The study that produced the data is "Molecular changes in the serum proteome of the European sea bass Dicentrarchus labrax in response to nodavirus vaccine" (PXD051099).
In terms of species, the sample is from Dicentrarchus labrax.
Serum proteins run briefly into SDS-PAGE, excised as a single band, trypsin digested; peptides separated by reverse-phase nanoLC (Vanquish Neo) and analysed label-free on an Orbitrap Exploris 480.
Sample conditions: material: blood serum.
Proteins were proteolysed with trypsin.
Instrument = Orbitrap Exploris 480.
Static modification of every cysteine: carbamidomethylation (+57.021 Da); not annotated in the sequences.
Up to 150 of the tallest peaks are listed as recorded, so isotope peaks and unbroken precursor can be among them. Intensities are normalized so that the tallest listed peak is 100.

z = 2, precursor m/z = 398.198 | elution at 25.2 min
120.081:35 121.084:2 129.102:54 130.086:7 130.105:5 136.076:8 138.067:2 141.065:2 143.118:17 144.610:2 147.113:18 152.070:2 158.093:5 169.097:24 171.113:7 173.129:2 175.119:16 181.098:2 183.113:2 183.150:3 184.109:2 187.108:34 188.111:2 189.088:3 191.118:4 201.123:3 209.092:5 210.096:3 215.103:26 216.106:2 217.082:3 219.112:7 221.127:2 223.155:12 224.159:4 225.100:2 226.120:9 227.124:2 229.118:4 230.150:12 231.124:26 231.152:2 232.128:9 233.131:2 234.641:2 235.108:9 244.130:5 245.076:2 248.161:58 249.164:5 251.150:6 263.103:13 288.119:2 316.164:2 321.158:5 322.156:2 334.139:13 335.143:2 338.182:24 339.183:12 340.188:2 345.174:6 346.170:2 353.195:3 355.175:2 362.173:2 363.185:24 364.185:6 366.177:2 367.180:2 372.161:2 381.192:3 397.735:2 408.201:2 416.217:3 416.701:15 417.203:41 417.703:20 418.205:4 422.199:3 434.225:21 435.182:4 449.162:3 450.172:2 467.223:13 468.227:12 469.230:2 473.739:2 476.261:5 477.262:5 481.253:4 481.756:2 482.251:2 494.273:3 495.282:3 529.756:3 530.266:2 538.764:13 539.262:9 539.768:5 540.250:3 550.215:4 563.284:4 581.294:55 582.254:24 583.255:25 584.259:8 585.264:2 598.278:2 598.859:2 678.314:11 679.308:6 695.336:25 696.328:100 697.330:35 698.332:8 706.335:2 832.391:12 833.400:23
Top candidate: VDFADTK, 99%
Monoisotopic mass: 794.3810 Da
Bonds covered: 6 of 6
Source protein: Serpin peptidase inhibitor, clade A (alpha-1 antiproteinase, antitrypsin), member 10b (serpina10b, A0A8C4EM21)
Observed mass: 794.381 Da
Fragment ions:
120.081,imm. F
121.084,imm. F 13C
129.102,y1-18
130.086,y1-17
130.105,y1-18 13C
147.113,y1
187.108,a2
188.111,a2 13C
189.088,internal-DT-28
191.118,internal-FA-28
215.103,b2
216.106,b2 13C
217.082,internal-DT
219.112,internal-FA
230.150,y2-18
231.152,y2-18 13C
235.108,internal-DF-28
248.161,y2
249.164,y2 13C
263.103,internal-DF
288.119,internal-ADT
334.139,internal-DFA
335.143,internal-DFA 13C
345.174,y3-18
362.173,b3
363.185,y3
364.185,y3 13C
416.217,y4-18
417.203,y4-17
418.205,y4-17 13C
434.225,y4
563.284,y5-18
581.294,y5
678.314,y6-18
696.328,y6
697.330,y6 13C
698.332,y6 13C2